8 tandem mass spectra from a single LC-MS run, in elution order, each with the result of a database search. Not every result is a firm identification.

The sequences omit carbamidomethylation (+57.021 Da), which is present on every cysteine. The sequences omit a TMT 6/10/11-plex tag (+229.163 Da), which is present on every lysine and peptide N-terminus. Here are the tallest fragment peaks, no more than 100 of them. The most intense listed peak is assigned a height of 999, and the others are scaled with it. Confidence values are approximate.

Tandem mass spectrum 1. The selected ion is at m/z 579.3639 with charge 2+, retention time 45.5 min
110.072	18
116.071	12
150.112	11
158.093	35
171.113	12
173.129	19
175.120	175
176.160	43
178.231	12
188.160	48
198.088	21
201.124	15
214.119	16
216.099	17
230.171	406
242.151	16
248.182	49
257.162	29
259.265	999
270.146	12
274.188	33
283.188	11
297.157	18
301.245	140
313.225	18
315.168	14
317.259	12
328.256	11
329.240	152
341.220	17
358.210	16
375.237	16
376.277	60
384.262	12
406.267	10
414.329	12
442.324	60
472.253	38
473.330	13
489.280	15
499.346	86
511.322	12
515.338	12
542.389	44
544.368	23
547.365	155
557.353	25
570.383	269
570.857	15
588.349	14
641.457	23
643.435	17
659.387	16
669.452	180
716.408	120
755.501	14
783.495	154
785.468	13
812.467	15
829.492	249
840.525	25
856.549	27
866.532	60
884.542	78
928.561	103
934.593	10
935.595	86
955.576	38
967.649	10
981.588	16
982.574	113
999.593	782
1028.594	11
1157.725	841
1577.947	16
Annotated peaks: 1157.73 parent, 230.17 whole tag, 570.38 b4, 829.49 y8, 669.45 b5, 175.12 y1, 783.50 b6, 329.24 b1, 301.25 a1, 716.41 y7, 499.35 b3, 884.54 b7, 442.32 b2, 866.53 b7-H2O, 542.39 a4, 472.25 y4-NH3, 158.09 y1-NH3, 274.19 y2, 257.16 y2-NH3, 856.55 a7, 641.46 a5, 297.16 internal-VNT-H2O, 341.22 internal-LGAV, 358.21 y3-NH3, 659.39 y6, 375.24 y3, 242.15 internal-LGA, 812.47 y8-NH3, 570.86 parent-NH3 2+, 489.28 y4, 315.17 internal-VNT, 755.50 a6, 588.35 y5, 414.33 a2
Proposed sequence: VLGAVNTVR (confidence 0.80) / VIGAVNTVR (confidence 0.15)
The sequence fits with Ile and with Leu.

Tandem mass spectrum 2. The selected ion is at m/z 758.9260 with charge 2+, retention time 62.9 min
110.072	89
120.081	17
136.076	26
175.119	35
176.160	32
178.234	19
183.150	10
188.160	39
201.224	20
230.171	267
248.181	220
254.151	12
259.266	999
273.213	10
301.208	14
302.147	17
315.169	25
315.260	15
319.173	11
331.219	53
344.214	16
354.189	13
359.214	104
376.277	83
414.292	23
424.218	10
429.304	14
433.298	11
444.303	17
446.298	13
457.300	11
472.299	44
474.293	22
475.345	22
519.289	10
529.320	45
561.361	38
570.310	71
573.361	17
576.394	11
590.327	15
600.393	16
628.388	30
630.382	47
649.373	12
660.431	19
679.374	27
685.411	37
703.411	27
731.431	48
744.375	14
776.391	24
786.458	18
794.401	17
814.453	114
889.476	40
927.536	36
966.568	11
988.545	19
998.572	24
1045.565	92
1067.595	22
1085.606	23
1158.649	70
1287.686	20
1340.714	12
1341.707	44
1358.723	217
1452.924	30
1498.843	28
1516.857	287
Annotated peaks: 1516.86 parent, 230.17 whole tag, 814.45 b6, 359.21 b1, 1045.57 y11, 1158.65 y12, 331.22 a1, 529.32 b3, 472.30 b2, 889.48 y9, 685.41 b5, 927.54 b7, 175.12 y1, 628.39 b4, 703.41 y7, 998.57 b8, 1085.61 b9, 1067.60 b9-H2O, 988.55 y10, 786.46 a6, 302.15 y3-NH3, 444.30 a2, 600.39 a4, 590.33 y6, 319.17 y3, 519.29 y5
Proposed sequence: EIGVGEIASISGR (confidence 0.90)
Precursor error: -5.6 ppm
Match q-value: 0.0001
Protein: 2,3-bisphosphoglycerate-independent phosphoglycerate mutase (gpmI, P39773)
Order not fixed by the main ion series: S11-G12

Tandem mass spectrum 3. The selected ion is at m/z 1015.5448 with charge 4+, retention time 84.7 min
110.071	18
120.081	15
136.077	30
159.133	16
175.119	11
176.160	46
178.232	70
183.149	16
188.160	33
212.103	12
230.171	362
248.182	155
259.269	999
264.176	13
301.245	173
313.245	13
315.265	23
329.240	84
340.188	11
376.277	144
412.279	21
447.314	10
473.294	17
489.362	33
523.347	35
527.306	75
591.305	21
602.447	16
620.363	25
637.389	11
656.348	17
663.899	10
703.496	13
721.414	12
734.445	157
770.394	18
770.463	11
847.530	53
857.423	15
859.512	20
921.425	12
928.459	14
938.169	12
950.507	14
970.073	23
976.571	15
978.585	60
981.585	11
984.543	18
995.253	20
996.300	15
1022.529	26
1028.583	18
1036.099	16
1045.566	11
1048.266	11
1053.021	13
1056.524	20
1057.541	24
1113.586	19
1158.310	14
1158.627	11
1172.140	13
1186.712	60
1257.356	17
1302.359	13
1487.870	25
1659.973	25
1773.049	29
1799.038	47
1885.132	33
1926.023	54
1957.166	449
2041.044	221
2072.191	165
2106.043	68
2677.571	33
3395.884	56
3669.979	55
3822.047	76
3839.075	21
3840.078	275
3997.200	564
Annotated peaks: 230.17 whole tag, 301.25 a1, 734.45 y4, 376.28 y1, 329.24 b1, 527.31 b3-CH4SO, 978.59 y16 2+, 1186.71 y8, 1926.02 b13-CH4SO, 847.53 y5, 523.35 y2, 1885.13 y15, 136.08 imm. Y, 620.36 y3-NH3, 970.07 y16-NH3 2+, 412.28 b2-CH4SO, 591.31 b3, 1056.52 b8-CH4SO, 770.39 b5-CH4SO, 656.35 b4-CH4SO, 120.08 imm. F, 976.57 y6, 857.42 b6-CH4SO, 928.46 b7-CH4SO, 921.43 b6, 637.39 y3
Proposed sequence: VM[Oxidation]DENSAQTYTFKNAIIATGSRPIELPNFK (confidence 0.90)
Precursor error: -6.3 ppm
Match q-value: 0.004
Protein: Dihydrolipoyl dehydrogenase (pdhD, P21880)
Order not fixed by the main ion series: M2-D3, E4-S6, A7-N14, I16-R22, P23-I24

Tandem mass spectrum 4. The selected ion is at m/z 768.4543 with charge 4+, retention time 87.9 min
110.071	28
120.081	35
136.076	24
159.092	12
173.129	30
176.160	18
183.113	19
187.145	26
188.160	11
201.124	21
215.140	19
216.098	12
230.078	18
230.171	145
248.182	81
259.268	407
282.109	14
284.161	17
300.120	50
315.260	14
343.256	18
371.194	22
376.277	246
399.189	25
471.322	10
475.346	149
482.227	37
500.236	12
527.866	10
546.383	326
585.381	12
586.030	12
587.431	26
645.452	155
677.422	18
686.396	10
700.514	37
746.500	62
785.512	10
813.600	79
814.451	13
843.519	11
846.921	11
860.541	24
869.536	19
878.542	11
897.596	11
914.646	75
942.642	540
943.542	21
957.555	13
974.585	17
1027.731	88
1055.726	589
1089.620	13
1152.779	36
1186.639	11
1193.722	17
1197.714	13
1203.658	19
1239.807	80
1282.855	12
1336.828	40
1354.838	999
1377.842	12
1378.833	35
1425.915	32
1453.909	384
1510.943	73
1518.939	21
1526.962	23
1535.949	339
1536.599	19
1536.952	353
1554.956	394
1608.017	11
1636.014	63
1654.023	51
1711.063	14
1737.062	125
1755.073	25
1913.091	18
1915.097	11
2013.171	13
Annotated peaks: 1354.84 b8, 1055.73 b5, 942.64 b4, 1554.96 b10, 1453.91 b9, 1536.95 b10-H2O, 546.38 y3, 376.28 y1, 645.45 y4, 475.35 y2, 230.17 whole tag, 1737.06 b12-H2O, 1027.73 a5, 1239.81 b7, 813.60 b3, 914.65 a4, 1636.01 b11-H2O, 746.50 y5, 1654.02 b11, 300.12 internal-PSD, 1336.83 b8-H2O, 700.51 b2, 1152.78 b6, 1425.92 a9, 173.13 internal-VT-CO, 587.43 b1, 187.15 internal-TL-CO, 399.19 internal-PSDV, 1755.07 b12, 860.54 y6, 1526.96 a10, 201.12 internal-VT, 183.11 internal-VT-H2O, 215.14 internal-TL, 1203.66 y9, 230.08 internal-ND, 974.59 y7, 282.11 internal-PSD-H2O, 957.56 y7-NH3, 1089.62 y8, 216.10 internal-NT, 500.24 internal-PSDVT, 843.52 y6-NH3, 1186.64 y9-NH3
Proposed sequence: KLLEIPSDVTVTLNDNNTVAVK (confidence 0.99)
Precursor error: -0.4 ppm
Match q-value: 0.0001
Protein: Large ribosomal subunit protein uL6 (rplF, P46898)
Order not fixed by the main ion series: none

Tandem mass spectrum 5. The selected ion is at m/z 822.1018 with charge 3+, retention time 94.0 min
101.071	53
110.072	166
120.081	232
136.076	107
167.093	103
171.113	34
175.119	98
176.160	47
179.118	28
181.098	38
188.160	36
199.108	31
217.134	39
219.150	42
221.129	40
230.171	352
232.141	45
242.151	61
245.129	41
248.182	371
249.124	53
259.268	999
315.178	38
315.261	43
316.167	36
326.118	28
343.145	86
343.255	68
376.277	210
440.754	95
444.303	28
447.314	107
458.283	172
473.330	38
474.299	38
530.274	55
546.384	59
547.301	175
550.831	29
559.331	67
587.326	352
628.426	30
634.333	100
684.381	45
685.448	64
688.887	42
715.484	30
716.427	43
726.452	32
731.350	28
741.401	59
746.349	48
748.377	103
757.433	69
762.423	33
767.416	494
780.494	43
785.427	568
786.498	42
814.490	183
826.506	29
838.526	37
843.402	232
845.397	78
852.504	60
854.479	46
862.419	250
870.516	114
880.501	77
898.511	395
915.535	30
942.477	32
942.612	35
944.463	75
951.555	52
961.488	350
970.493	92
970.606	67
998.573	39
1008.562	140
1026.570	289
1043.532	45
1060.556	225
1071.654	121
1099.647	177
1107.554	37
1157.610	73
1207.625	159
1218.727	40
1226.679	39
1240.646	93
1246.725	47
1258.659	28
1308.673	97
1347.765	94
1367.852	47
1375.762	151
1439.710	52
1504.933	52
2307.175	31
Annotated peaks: 230.17 whole tag, 120.08 imm. F, 843.40 y7, 1099.65 b7, 1375.76 b9, 1071.65 a7, 136.08 imm. Y, 175.12 y1, 1347.77 a9, 970.61 b6, 101.07 imm. Q, 746.35 y6, 1246.73 b8, 1218.73 a8, 942.61 a6, 726.45 b4-NH3, 942.48 y8
Proposed sequence: RLPFVQEFEFVPTSGYYR (confidence 0.90)
Precursor error: +1.9 ppm
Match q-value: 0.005
Protein: Sporulation-control protein spo0M (spo0M, P71088)
Order not fixed by the main ion series: R1-Q6, T13-Y17
Likely also present: IDEPTLQMTFVVNNSPFAGR, charge 3, m/z 822.44; its peaks: 232.14 y2, 458.28 b2, 547.30 y5, 587.33 b3, 634.33 y6, 684.38 b4, 748.38 y7, 785.43 b5, 862.42 y8, 898.51 b6, 961.49 y9, 1026.57 b7, 1060.56 y10, 1157.61 b8, 1207.63 y11, 1258.66 b9, 1308.67 y12, 1439.71 y13

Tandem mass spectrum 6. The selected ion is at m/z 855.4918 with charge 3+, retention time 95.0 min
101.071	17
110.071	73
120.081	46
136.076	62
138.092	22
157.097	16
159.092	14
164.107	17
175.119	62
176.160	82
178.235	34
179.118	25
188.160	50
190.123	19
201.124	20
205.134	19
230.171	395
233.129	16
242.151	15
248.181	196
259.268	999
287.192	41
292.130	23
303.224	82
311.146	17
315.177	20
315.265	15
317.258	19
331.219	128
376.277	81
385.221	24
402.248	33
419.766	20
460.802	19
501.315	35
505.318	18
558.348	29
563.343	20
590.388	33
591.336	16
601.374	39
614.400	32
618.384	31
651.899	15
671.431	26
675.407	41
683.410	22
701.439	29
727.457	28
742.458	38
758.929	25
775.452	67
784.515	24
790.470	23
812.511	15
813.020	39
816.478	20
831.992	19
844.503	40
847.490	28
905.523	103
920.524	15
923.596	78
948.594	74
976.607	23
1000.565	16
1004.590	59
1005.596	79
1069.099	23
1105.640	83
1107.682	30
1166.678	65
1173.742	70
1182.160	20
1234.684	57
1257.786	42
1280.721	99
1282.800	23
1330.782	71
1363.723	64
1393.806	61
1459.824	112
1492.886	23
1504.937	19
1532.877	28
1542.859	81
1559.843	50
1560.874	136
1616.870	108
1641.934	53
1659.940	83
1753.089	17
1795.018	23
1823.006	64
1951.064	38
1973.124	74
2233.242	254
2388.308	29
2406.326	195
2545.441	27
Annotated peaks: 230.17 whole tag, 1560.87 b10, 331.22 b1, 1459.82 b9, 1616.87 y15, 905.52 y8, 1659.94 b11, 1105.64 y10, 303.22 a1, 1542.86 b10-H2O, 948.59 b4, 1330.78 b8, 1823.01 b12, 1363.72 y12, 136.08 imm. Y, 175.12 y1, 1004.59 y9, 1234.68 y11, 1641.93 b11-H2O, 1559.84 y14, 675.41 internal-PYKG, 601.37 b7 2+, 742.46 y7, 1951.06 b13, 501.32 y5, 402.25 y4, 614.40 y6, 618.38 internal-PYK, 1532.88 a10, 385.22 y4-NH3, 1795.02 a12, 1069.10 y17 2+, 563.34 a3, 101.07 imm. Q, 591.34 b3
Proposed sequence: TPYKGPVEETVYQLVGGLR (confidence 0.99)
Precursor error: +4.7 ppm
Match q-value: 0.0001
Protein: Inosine-5'-monophosphate dehydrogenase (guaB, P21879)
Order not fixed by the main ion series: P6-V7, G16-L18
Likely also present: NITILPFSAENIKPGM[Oxidation]TVIAGNAFPDTHPEIEK, charge 5, m/z 854.48; its peaks: 376.28 y1, 505.32 y2, 558.35 b3, 671.43 b4, 784.52 b5, 844.50 y5

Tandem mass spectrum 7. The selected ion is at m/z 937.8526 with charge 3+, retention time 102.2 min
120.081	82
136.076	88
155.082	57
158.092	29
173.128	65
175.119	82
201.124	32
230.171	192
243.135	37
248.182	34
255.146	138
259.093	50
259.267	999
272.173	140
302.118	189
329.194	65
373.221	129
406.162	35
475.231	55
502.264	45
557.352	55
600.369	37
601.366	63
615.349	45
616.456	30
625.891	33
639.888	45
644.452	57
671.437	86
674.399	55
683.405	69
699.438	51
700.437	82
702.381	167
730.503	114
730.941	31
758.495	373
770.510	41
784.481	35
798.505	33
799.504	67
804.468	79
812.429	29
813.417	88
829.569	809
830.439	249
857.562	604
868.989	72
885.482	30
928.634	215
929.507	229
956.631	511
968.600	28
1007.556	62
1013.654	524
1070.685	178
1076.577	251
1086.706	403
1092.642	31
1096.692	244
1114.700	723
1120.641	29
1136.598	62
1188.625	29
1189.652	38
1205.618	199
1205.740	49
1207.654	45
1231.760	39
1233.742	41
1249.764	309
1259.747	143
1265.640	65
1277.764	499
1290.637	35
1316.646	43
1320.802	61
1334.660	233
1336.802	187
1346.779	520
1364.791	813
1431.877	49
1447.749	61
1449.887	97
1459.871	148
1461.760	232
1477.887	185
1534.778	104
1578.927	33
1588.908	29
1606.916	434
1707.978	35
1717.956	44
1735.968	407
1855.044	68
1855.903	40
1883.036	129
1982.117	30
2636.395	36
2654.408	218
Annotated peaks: 1364.79 b9, 829.57 a4, 1114.70 b7, 857.56 b4, 1013.65 b6, 1346.78 b9-H2O, 956.63 b5, 1277.76 b8, 1606.92 b11, 1735.97 b12, 1086.71 a7, 758.50 b3, 1249.76 a8, 1076.58 y9, 830.44 y7, 1096.69 b7-H2O, 1334.66 y11, 929.51 y8, 928.63 a5, 1205.62 y10, 230.17 whole tag, 1336.80 a9, 1477.89 b10, 702.38 y6, 1459.87 b10-H2O, 1259.75 b8-H2O, 272.17 y2, 255.15 y2-NH3, 1883.04 b13, 373.22 y3, 730.50 a3, 1534.78 y13, 1449.89 a10, 136.08 imm. Y, 813.42 y7-NH3, 175.12 y1, 120.08 imm. F, 1855.04 a13, 173.13 internal-SI-CO, 1447.75 y12, 644.45 b2, 259.09 internal-EE, 502.26 y4, 615.35 y5, 1717.96 b12-H2O, 1316.65 y11-H2O, 1855.90 y16, 243.14 internal-IE, 1707.98 a12, 406.16 internal-EEF, 1578.93 a11, 201.12 internal-SI, 616.46 a2, 1982.12 b14, 812.43 y7-H2O, 1588.91 b11-H2O, 158.09 y1-NH3
Proposed sequence: GKNVVGTYSIEEFVQSLETPR (confidence 0.99)
Precursor error: +5.0 ppm
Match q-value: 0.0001
Protein: 6-phosphogluconate dehydrogenase, NADP(+)-dependent, decarboxylating (gndA, P80859)
Order not fixed by the main ion series: G1-K2

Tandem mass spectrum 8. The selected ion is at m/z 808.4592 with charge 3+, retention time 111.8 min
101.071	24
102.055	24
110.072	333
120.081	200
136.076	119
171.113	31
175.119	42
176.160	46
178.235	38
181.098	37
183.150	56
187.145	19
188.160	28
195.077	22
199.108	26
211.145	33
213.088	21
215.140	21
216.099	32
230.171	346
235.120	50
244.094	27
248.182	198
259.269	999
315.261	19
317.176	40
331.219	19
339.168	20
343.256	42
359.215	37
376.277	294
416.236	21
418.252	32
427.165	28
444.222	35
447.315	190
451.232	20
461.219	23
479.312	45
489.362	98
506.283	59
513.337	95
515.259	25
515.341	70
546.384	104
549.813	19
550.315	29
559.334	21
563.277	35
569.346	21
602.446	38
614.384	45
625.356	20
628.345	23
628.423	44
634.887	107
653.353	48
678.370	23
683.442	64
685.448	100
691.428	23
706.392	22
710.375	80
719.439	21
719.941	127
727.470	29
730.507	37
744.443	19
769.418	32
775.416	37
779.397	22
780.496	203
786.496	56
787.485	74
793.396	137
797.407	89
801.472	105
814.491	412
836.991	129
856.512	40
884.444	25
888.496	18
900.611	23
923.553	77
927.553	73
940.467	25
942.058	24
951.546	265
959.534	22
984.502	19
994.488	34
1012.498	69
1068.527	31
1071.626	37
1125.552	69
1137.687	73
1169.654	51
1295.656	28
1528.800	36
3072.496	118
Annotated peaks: 230.17 whole tag, 376.28 y1, 120.08 imm. F, 793.40 b5, 136.08 imm. Y, 489.36 y2, 1125.55 b8, 602.45 y3, 730.51 y4, 418.25 b2, 1068.53 b7, 1295.66 b10, 940.47 b6, 102.06 imm. E, 101.07 imm. Q, 900.61 y6, 678.37 b4, 331.22 b1
Proposed sequence: TSPYDFQGLGVEGLQILK (confidence 0.99)
Precursor error: +1.8 ppm
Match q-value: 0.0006
Protein: Protein AroA(G) (aroA, P39912)
Order not fixed by the main ion series: P3-Y4, L9-G10, V11-E12, G13-L14

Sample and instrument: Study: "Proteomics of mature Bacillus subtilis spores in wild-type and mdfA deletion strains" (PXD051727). The sample was taken from Bacillus subtilis PY79. For digestion, trypsin was used. MS/MS acquired on Orbitrap Fusion.